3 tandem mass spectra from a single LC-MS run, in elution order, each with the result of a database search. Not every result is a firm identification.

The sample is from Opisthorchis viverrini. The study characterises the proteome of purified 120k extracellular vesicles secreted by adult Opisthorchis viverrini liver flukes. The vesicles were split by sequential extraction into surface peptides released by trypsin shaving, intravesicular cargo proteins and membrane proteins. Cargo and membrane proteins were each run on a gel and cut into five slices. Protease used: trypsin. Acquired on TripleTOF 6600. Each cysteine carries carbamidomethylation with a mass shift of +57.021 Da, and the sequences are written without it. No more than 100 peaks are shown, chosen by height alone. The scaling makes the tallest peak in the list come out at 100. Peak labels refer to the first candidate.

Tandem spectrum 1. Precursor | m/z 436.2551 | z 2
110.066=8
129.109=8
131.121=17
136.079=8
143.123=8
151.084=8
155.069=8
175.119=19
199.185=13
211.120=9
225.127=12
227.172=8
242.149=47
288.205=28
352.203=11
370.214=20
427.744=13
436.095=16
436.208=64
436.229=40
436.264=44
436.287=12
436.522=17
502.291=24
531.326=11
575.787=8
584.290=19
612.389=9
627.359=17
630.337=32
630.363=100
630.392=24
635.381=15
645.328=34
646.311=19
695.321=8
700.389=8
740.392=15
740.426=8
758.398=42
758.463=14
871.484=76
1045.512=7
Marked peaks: 175.12 is y1; 225.13 is b2-NH3; 242.15 is b2; 288.21 is y2; 352.20 is b3-H2O; 370.21 is b3; 427.74 is prec-NH3++; 502.29 is y4; 584.29 is b5; 630.36 is y5; 740.39 is y6-H2O; 758.40 is y6
Likeliest peptide: LQQVDIR (0.85)

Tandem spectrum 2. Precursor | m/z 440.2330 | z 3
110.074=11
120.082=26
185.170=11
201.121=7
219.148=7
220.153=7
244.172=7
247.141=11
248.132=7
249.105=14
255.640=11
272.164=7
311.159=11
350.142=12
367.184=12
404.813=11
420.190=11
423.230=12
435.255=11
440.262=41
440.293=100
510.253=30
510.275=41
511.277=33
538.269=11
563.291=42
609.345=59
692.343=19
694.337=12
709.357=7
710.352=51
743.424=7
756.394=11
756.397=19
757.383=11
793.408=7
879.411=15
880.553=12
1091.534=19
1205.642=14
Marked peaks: 110.07 is imm H; 120.08 is imm F; 219.15 is VF-CO internal; 247.14 is VF internal; 249.11 is b2-NH3; 255.64 is y4++; 350.14 is b3-NH3; 367.18 is b3; 423.23 is y3; 510.28 is y4; 563.29 is b5; 609.35 is y5; 692.34 is b6-H2O; 710.35 is b6; 756.40 is y6; 879.41 is b8-NH3
Likeliest peptide: QHTPVFVSTFR (0.75)

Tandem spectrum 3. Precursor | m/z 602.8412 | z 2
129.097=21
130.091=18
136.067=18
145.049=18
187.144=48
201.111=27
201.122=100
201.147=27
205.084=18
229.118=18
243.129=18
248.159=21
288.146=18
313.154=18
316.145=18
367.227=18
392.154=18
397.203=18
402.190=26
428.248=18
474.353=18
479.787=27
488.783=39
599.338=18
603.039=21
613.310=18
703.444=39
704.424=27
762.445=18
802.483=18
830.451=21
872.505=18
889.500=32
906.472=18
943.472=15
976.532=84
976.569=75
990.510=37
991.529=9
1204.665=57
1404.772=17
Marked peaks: 130.09 is y1-NH3; 201.12 is a2; 229.12 is b2; 248.16 is y2; 288.15 is a3; 316.15 is b3; 402.19 is SSVQ internal; 479.79 is y9-H2O++; 488.78 is y9++; 703.44 is y6; 802.48 is y7; 872.51 is y8-NH3; 889.50 is y8; 976.57 is y9; 1204.67 is prec
Likeliest peptide: DLSSVQTLLTK (0.85)
Protein: Uncharacterized protein (T265_13055, A0A075AI56)